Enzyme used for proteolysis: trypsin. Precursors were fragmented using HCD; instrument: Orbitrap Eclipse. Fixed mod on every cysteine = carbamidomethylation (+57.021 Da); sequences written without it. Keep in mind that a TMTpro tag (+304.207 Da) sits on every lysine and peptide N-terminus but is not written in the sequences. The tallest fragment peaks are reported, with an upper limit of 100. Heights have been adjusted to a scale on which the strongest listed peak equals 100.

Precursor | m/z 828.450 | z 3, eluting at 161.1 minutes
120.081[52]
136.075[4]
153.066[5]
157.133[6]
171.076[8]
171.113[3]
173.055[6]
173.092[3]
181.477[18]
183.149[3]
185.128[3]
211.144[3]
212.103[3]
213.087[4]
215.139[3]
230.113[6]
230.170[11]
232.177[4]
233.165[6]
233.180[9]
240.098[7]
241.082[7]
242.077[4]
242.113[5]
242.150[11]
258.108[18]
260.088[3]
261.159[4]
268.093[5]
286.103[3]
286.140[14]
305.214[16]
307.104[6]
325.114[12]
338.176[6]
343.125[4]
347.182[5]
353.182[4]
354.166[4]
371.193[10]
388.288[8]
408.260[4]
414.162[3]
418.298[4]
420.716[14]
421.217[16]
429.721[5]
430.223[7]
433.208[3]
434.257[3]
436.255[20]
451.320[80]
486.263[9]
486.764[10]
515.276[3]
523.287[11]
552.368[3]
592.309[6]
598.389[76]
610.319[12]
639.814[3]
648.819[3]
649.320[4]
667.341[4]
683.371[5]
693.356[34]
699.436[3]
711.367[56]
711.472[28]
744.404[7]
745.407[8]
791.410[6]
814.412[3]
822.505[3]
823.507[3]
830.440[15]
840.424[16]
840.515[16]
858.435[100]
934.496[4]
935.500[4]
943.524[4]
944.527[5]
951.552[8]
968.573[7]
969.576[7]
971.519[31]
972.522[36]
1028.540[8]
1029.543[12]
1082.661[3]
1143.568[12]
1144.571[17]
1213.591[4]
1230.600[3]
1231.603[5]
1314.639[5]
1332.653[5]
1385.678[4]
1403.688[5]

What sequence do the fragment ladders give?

Precursor record: m/z 828.450 | charge 3+ | neutral mass 2482.328 Da.

Take water plus a proton (19.018) as the start and read the y series from the C-terminus:
y1 451.320: +432.302 = K(+304.21)
y2 598.389: +147.069 = F
y3 711.472: +113.083 = L/I
y4 840.515: +129.043 = E
y5 968.573: +128.058 = Q
What is left from the last y ion to MH+: 1514.76 = a gap that this step does not resolve

Reading the b ions from the N-terminus, with a proton (1.007) as the start:
b1 436.255: +435.248 = M with the terminal +304.21
b2 523.287: +87.032 = S
b3 610.319: +87.032 = S
b4 711.367: +101.048 = T
b5 858.435: +147.068 = F
b6 971.519: +113.084 = L/I
b7 1028.540: +57.021 = G
b8 1143.568: +115.028 = a gap consistent with D
b9 1230.600: +87.032 = S

From b 1230.600, y 968.573 and the neutral mass: 285.17 = a gap that this step does not resolve

Combined: MSSTFLG{115.028}S{285.17}QELFK. These steps give only the mass of each gap. Each L may be isoleucine.

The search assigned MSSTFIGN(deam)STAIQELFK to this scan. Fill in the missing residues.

115.028 Da is N(deam), whose residues add up to 115.027.
285.17 Da is TAI, whose residues add up to 285.169.
The whole peptide comes to 2482.327 Da, against 2482.328 measured.

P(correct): 99%
Peak labels:
mz,ion
120.08,imm F
157.13,internal-AI-CO
171.11,internal-IG
173.06,internal-GN(deam)
173.09,internal-TA
185.13,internal-AI
230.11,internal-QE-CO
233.17,internal-FI-CO
240.10,internal-QE-H2O
242.08,internal-GN(deam)S-H2O
242.15,internal-IQ
258.11,internal-QE
260.09,internal-GN(deam)S
261.16,internal-FI
286.14,internal-IGN(deam)
305.21,whole tag
353.18,internal-IQE-H2O
371.19,internal-IQE
408.26,a(1)
433.21,internal-FIGN(deam)
436.26,b(1)
451.32,y(1)
523.29,b(2)
592.31,b(3)-H2O
598.39,y(2)
610.32,b(3)
683.37,a(4)
693.36,b(4)-H2O
711.37,b(4)
711.47,y(3)
822.51,y(4)-H2O
823.51,y(4)-H2O 13C
830.44,a(5)
840.42,b(5)-H2O
840.52,y(4)
858.44,b(5)
943.52,a(6)
944.53,a(6) 13C
951.55,y(5)-NH3
968.57,y(5)
969.58,y(5) 13C
971.52,b(6)
972.52,y(15)-NH3^2
1028.54,b(7)
1143.57,b(8)
1230.60,b(9)